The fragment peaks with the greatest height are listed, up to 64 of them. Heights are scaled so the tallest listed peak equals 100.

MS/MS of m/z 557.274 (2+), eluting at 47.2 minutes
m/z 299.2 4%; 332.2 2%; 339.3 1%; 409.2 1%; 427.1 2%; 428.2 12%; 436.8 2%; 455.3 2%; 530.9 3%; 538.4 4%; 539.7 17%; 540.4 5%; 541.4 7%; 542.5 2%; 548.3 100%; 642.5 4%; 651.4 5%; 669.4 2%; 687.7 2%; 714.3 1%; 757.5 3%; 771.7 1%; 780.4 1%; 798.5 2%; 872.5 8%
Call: QIDDTLENR[Label:13C(6)15N(4)]
Estimated probability: 99%
Next best: none close
Molecular formula: C38[13C]6H74N10[15N]4O19 | Calculated monoisotopic mass: 1112.5337 Da | Bond coverage: 6 of 8 | Protein match: Uncharacterized protein (NWMN_1497, A0A0H3K8F9) | Protein positions: 35-43 | Precursor neutral mass: 1112.533 Da
Ion assignments:
m/z 548.3: parent-H2O^2
m/z 428.2: y3
m/z 872.5: y7
m/z 541.4: y4
m/z 299.2: y2
m/z 642.5: y5
m/z 757.5: y6
m/z 542.5: y4+i
m/z 436.8: y7^2
m/z 798.5: b7-NH3
m/z 669.4: b6-NH3
m/z 455.3: b4-NH3
m/z 339.3: b3-H2O

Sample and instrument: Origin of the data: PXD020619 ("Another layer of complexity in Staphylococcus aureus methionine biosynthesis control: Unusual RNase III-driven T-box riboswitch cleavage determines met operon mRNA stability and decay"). The specimen is from Staphylococcus aureus subsp. aureus str. Newman. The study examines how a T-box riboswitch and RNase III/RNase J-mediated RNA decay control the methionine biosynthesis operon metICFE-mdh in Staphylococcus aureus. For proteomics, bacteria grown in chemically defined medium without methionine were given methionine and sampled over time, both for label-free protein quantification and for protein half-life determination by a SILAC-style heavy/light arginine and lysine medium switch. The protein sample was treated with trypsin for digestion. Fragmentation mode: CID. Fragment masses are of low resolution, good to about 0.5 m/z.